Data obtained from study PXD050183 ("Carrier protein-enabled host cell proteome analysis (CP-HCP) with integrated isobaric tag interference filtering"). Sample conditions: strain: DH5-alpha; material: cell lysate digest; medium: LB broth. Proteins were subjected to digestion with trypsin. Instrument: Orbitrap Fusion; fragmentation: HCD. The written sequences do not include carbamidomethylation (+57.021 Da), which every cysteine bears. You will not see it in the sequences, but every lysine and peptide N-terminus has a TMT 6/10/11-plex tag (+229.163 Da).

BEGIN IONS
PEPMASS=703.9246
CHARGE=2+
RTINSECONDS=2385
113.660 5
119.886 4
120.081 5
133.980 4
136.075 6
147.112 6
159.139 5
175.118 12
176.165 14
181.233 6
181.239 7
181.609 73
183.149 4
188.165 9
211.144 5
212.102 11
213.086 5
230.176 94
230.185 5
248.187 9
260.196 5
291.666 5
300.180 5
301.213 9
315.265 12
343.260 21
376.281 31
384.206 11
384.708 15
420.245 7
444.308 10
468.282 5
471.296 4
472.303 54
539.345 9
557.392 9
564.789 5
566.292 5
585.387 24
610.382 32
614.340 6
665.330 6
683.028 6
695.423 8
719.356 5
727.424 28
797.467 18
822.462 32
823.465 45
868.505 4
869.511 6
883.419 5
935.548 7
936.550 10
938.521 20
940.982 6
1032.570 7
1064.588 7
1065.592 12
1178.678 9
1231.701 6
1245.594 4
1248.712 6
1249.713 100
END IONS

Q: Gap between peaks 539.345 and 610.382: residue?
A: The spacing of 71.037 matches alanine (A), whose residue mass is 71.037.

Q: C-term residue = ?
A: K = lysine.

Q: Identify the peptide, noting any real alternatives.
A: {"IELPDAYK": "99%"}

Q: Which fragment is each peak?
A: 376.281 y1, 539.345 y2, 610.382 y3, 822.462 y5, 935.548 y6, 468.282 y6++, 1064.588 y7, 343.260 b1, 472.303 b2, 585.387 b3, 797.467 b5, 868.505 b6, 315.265 a1, 444.308 a2, 557.392 a3, 136.075 imm Y